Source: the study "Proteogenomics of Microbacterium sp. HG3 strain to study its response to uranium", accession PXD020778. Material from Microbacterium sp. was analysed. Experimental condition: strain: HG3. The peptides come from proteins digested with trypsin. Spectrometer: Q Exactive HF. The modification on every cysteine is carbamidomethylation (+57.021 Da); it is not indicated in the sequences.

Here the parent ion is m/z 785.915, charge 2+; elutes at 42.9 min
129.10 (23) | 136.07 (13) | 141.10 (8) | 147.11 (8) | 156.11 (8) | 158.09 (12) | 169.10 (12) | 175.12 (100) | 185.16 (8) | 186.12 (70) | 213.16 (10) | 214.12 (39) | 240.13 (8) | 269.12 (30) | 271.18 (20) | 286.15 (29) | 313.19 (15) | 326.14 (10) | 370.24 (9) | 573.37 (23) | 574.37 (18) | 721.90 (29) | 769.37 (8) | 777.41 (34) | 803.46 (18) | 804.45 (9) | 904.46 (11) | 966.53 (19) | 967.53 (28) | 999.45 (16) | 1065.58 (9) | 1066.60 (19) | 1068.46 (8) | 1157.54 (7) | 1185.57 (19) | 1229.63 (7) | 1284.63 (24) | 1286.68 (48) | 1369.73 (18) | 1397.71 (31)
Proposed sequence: ERGYVYTESVVLR [near certain, 99%]
Chemical formula: C70H111N19O22
Theoretical neutral mass: 1569.8151 Da
Precursor neutral mass: 1569.815 Da
Labelled peaks:
129.10 (23) n/a | 136.07 (13) immonium Y | 141.10 (8) n/a | 147.11 (8) n/a | 156.11 (8) n/a | 158.09 (12) y1-NH3 | 169.10 (12) n/a | 175.12 (100) y1 | 185.16 (8) internal VL-CO | 186.12 (70) n/a | 213.16 (10) internal VL | 214.12 (39) n/a | 240.13 (8) n/a | 269.12 (30) b2-NH3 | 271.18 (20) y2-NH3 | 286.15 (29) b2 | 313.19 (15) n/a | 326.14 (10) b3-NH3 | 370.24 (9) y3-NH3 | 573.37 (23) y5 | 574.37 (18) n/a | 721.90 (29) n/a | 769.37 (8) n/a | 777.41 (34) precursor-NH3(2+) | 803.46 (18) y7 | 804.45 (9) n/a | 904.46 (11) n/a | 966.53 (19) y8 | 967.53 (28) n/a | 999.45 (16) n/a | 1065.58 (9) y9 | 1066.60 (19) n/a | 1068.46 (8) b9-NH3 | 1157.54 (7) n/a | 1185.57 (19) n/a | 1229.63 (7) n/a | 1284.63 (24) n/a | 1286.68 (48) n/a | 1369.73 (18) n/a | 1397.71 (31) n/a